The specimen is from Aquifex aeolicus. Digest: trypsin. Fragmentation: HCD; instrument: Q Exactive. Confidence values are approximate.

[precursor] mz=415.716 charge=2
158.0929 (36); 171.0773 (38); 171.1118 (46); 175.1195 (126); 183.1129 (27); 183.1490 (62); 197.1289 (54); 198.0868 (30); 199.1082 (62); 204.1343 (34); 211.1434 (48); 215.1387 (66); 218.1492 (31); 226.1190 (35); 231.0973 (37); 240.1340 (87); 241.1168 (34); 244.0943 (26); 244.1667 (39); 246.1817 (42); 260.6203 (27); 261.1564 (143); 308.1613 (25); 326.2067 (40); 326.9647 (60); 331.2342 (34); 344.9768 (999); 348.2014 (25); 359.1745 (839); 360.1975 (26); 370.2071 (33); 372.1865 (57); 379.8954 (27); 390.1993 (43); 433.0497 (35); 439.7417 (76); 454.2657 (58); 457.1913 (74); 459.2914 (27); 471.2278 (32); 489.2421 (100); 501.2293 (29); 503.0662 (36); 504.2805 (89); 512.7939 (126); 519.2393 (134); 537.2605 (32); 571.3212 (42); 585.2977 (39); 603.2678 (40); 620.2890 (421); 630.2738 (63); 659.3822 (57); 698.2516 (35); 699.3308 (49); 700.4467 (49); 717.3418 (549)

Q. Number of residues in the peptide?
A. Residues: 7.

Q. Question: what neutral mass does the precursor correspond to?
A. (m/z − 1.00728) × 2 = 829.417 Da.

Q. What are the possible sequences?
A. IPTEENK
Confidence: almost certain, 99%

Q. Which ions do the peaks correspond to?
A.
y2: 261.1564
y3: 390.1993
y4: 519.2393
y5: 620.2890
y6: 717.3418
y6++: 359.1745
b2: 211.1434
y3-H2O: 372.1865
y4-H2O: 501.2293
y5-NH3: 603.2678
y6-H2O: 699.3308
a2: 183.1490
internal PT-CO: 171.1118
internal PT: 199.1082
internal TE: 231.0973
internal EN: 244.0943
internal PTEE: 457.1913

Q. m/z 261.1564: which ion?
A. m/z 261.1564 is labelled y2, which refers to the last 2 residues (NK), charge 1+.